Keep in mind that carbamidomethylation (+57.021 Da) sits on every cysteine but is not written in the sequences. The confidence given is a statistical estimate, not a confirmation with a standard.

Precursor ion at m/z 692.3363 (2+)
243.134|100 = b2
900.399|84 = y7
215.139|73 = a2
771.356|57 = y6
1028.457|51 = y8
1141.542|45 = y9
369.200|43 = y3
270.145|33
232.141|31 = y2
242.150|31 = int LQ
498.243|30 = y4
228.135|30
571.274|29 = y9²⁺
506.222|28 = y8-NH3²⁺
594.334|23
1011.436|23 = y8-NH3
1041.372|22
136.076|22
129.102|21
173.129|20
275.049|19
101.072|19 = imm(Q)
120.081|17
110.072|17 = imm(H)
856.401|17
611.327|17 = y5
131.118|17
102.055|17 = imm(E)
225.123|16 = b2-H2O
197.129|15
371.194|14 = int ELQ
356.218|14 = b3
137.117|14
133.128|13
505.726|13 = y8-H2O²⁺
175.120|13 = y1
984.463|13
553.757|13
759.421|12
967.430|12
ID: LELQECLEHGR
Assignment confidence: 99%
Formula: C57H94N18O20S; Calculated mass: 1382.6612 Da; Precursor error: -2.3 ppm; Matched intensity: 70%; Protein match: DNA (cytosine-5)-methyltransferase 3A (DNMT3A, Q9Y6K1); Protein positions: 813-823; Protein's organism: Homo sapiens

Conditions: The sample was obtained from Homo sapiens. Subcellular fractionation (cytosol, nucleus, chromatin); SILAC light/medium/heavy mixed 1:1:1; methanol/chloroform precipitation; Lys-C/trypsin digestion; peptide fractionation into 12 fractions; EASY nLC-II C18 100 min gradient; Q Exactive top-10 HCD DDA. Sample details: material: cultured cells; method: SILAC triplex (light, medium, heavy), Q Exactive HCD DDA; mixed cell types: embryonic stem cells, embryonic stem cell-derived MSC, bone marrow-derived MSC; extract: nuclear protein fraction; fraction: 2. Protease used: trypsin. Fragmented using HCD.